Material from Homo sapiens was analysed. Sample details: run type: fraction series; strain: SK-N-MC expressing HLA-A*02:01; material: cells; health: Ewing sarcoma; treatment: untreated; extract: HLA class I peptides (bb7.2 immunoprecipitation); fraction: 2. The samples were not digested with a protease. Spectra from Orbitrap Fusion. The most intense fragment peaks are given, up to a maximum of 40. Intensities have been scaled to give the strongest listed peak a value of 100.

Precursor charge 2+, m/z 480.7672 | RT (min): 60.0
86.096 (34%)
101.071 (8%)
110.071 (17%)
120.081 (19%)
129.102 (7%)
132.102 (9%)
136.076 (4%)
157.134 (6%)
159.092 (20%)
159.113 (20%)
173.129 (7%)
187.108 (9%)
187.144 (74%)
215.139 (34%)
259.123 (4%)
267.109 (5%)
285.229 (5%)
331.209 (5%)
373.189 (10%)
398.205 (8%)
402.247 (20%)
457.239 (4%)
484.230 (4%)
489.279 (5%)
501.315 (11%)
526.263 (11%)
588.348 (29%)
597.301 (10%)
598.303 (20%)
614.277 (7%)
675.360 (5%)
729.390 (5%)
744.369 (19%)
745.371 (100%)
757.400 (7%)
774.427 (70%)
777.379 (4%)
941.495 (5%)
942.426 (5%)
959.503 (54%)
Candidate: SVWSVAGRV (99%)
Matched intensity: 29%; Backbone bonds with an ion: 5 of 8; From protein: Queuine tRNA-ribosyltransferase accessory subunit 2 (QTRT2, Q9H974); Position in protein: 114-122; Species: Homo sapiens; Neutral mass: 959.520 Da
Identified fragments:
ion	m/z
y3 +GRV	331.209
y4 +A	402.247
y5 +V	501.315
y6 +S	588.348
y7 +W	774.427
b2 +SV	187.108
b3 +W	373.189
y7-NH3	757.400
a2	159.113
Imm-W	159.092
Likely interfering peptide: TLFAGAHEL (2+), giving y1 132.102, b2 215.139, y3 398.205, y5 526.263, y6 597.301, y7 744.369